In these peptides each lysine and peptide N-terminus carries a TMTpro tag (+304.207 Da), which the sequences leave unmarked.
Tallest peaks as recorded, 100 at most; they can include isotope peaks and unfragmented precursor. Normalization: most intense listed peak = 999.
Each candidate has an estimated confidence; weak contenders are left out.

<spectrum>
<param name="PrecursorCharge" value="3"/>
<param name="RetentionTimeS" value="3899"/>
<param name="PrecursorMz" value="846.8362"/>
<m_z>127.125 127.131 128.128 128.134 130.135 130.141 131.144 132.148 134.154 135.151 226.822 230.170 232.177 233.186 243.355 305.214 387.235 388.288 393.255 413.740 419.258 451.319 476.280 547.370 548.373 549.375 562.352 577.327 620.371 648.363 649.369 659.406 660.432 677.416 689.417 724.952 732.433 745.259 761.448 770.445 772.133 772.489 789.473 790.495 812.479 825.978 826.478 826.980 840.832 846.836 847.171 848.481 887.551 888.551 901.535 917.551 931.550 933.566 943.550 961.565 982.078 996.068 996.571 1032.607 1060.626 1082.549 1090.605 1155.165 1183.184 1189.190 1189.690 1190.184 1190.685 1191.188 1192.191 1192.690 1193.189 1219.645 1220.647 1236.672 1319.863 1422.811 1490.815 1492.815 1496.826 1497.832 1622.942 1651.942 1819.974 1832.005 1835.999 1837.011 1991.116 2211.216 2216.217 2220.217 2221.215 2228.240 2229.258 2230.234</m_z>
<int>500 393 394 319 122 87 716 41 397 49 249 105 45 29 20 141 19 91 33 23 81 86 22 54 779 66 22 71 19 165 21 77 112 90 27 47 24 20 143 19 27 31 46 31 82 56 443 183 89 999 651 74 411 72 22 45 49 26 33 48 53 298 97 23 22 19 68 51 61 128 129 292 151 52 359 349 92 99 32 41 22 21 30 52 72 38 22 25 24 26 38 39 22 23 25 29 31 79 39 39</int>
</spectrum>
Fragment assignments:
451.32 → y1
548.37 → y2
677.42 → y3
790.50 → y4
887.55 → y5
1319.86 → y6
660.43 → y6²⁺
724.95 → y7²⁺
789.47 → y8²⁺
1060.63 → y14²⁺
419.26 → b1
476.28 → b2
577.33 → b3
648.36 → b4
761.45 → b5
848.48 → b6
961.57 → b7
1090.61 → b8
1219.65 → b9
1651.94 → b10
826.48 → b10²⁺
931.55 → b12²⁺
1991.12 → b13
996.07 → b13²⁺
659.41 → y3-H2O
772.49 → y4-H2O
387.24 → y4-NH3²⁺
943.55 → b7-H2O
620.37 → a4
933.57 → a7
840.83 → prec-H2O³⁺
846.84 → prec³⁺
562.35 → int EK
305.21 → whole tag
127.13 → reporter ion
127.13 → reporter ion
128.13 → reporter ion
128.13 → reporter ion
130.14 → reporter ion
130.14 → reporter ion
131.14 → reporter ion
132.15 → reporter ion
134.15 → reporter ion
135.15 → reporter ion
549.38 → y2 13C
649.37 → b4 13C
826.98 → b10²⁺ 13C
847.17 → prec³⁺ 13C
888.55 → y5 13C
996.57 → b13²⁺ 13C
1220.65 → b9 13C
First choice: NGTAISLEEKPLEPK 0.99
Chemical formula: C95[13C]21H195N21[15N]6O34 | Mass error: -0.7 ppm | Explained intensity: 72% | Backbone bonds with an ion: 14 of 14 | Residues the ladder does not order: none

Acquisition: Enzyme used for proteolysis: trypsin. The peptides were measured on Orbitrap Fusion Lumos.